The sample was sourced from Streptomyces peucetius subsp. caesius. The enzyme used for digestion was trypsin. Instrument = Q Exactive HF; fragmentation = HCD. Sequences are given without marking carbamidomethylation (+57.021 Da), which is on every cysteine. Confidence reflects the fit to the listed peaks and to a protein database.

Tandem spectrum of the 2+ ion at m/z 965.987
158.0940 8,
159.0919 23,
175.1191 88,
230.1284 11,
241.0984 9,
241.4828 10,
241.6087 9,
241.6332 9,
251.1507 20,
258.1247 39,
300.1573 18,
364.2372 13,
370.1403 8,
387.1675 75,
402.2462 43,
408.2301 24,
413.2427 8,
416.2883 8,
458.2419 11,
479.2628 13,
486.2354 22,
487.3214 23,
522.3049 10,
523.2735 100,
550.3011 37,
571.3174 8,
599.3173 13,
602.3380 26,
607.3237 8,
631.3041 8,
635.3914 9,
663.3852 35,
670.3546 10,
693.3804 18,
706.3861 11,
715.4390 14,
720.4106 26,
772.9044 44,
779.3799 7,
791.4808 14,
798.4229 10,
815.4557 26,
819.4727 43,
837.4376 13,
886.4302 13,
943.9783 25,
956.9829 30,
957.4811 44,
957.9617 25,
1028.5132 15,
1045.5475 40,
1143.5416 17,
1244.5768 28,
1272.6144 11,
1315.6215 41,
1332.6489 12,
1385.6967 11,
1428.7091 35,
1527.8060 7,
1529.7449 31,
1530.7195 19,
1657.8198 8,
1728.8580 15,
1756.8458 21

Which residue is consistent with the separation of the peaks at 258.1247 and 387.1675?
Between the peaks lies a gap of 129.0428, matching glutamate (E), for which the residue mass is 129.0426.

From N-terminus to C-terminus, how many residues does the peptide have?
Number of residues: 17.

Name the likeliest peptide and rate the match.
* WAEVLATDTEGRAEQVR (near certain)

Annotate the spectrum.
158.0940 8 y1-17,
159.0919 23 Imm-W,
175.1191 88 y1,
230.1284 11 a2,
241.0984 9 n/a,
241.4828 10 n/a,
241.6087 9 n/a,
241.6332 9 n/a,
251.1507 20 n/a,
258.1247 39 b2,
300.1573 18 internal AEV,
364.2372 13 n/a,
370.1403 8 n/a,
387.1675 75 b3,
402.2462 43 y3,
408.2301 24 n/a,
413.2427 8 internal AEVL,
416.2883 8 n/a,
458.2419 11 a4,
479.2628 13 n/a,
486.2354 22 b4,
487.3214 23 n/a,
522.3049 10 n/a,
523.2735 100 y9^2,
550.3011 37 n/a,
571.3174 8 n/a,
599.3173 13 b5,
602.3380 26 n/a,
607.3237 8 n/a,
631.3041 8 y11^2,
635.3914 9 n/a,
663.3852 35 n/a,
670.3546 10 b6,
693.3804 18 n/a,
706.3861 11 n/a,
715.4390 14 n/a,
720.4106 26 n/a,
772.9044 44 y14^2,
779.3799 7 n/a,
791.4808 14 n/a,
798.4229 10 y7-17,
815.4557 26 y7,
819.4727 43 n/a,
837.4376 13 y15^2,
886.4302 13 b8,
943.9783 25 n/a,
956.9829 30 prec-18^2,
957.4811 44 prec-17^2,
957.9617 25 n/a,
1028.5132 15 y9-17,
1045.5475 40 y9,
1143.5416 17 y10-17,
1244.5768 28 y11-17,
1272.6144 11 n/a,
1315.6215 41 y12-17,
1332.6489 12 y12,
1385.6967 11 n/a,
1428.7091 35 y13-17,
1527.8060 7 n/a,
1529.7449 31 b14,
1530.7195 19 n/a,
1657.8198 8 n/a,
1728.8580 15 a16,
1756.8458 21 b16

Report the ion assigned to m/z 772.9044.
Assignment for m/z 772.9044: y14^2, i.e. the last 14 residues (VLATDTEGRAEQVR), charge 2+.

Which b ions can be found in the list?
b2, b3, b4, b5, b6, b8, b14 and b16.

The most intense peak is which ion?
The peak at m/z 523.2735 is y9^2: the last 9 residues (TEGRAEQVR), charge 2+.